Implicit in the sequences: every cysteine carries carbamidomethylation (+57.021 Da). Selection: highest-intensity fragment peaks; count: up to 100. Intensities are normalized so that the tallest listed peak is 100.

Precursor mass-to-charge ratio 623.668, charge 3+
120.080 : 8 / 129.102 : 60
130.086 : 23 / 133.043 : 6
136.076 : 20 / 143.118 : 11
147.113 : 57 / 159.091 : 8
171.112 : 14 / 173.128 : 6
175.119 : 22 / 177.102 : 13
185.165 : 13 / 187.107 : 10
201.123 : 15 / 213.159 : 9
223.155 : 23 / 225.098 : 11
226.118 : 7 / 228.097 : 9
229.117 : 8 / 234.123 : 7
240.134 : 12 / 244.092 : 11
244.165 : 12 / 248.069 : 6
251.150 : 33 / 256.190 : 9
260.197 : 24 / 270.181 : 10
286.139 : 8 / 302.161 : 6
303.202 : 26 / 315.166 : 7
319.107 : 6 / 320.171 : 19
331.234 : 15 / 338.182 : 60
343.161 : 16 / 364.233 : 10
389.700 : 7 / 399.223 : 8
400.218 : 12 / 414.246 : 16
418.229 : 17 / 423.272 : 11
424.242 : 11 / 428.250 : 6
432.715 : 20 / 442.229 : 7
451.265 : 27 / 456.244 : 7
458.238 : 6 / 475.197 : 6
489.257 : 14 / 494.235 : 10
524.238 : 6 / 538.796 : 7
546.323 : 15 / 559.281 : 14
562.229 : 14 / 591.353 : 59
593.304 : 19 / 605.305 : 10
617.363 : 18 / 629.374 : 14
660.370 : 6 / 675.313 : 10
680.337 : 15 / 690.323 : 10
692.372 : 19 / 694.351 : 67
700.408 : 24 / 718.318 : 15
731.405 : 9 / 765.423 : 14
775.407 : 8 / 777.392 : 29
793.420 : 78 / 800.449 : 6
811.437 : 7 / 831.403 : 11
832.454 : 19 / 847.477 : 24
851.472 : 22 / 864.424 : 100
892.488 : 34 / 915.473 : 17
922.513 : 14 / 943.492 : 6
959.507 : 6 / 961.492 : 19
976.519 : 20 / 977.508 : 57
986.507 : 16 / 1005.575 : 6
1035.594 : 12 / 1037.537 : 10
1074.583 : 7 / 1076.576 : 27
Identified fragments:
| m/z | ion |
|---|---|
| 147.113 | y1 |
| 303.202 | y3 |
| 418.229 | y4 |
| 546.323 | y5 |
| 617.363 | y6 |
| 777.392 | y7 |
| 864.424 | y8 |
| 432.715 | y8^2 |
| 977.508 | y9 |
| 489.257 | y9^2 |
| 1076.576 | y10 |
| 538.796 | y10^2 |
| 201.123 | b2 |
| 338.182 | b3 |
| 451.265 | b4 |
| 694.351 | b7 |
| 793.420 | b8 |
| 892.488 | b9 |
| 1005.575 | b10 |
| 129.102 | y1-18 |
| 130.086 | y1-17 |
| 400.218 | y4-18 |
| 320.171 | b3-18 |
| 605.305 | b6-18 |
| 775.407 | b8-18 |
| 1074.583 | b11-18 |
| 173.128 | a2 |
| 423.272 | a4 |
| 765.423 | a8 |
| 143.118 | internal IG-28 |
| 171.112 | internal IG |
| 185.165 | internal VI-28 |
| 213.159 | internal VI |
| 223.155 | internal HI-28 |
| 225.098 | internal SH |
| 244.092 | internal GDA |
| 248.069 | internal SC |
| 251.150 | internal HI |
| 270.181 | internal AVV |
| 286.139 | internal IGD |
| 315.166 | internal AKD |
| 319.107 | internal SCA |
| 343.161 | internal GDAV |
| 475.197 | internal CAKD |
| 133.043 | C(cam) immonium |
Rank 1: LSHIGDAVVISCAKDGVK
ID confidence: high, 99%
Modified residues: only the fixed ones; Formula: C80H137N23O26S; Monoisotopic mass: 1867.9826 Da; Organism: Homo sapiens; Order taken from the database: L1-S2, G5-A7, G16-V17

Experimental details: The sample was sourced from Homo sapiens. Experimental condition: clinical group: histologically normal; time: fetal; material: ovary; extract: basic reversed-phase peptide fractionation; method: basic reversed-phase fractionation, LTQ Orbitrap Elite; fraction: 12. Which fragmentation method? HCD.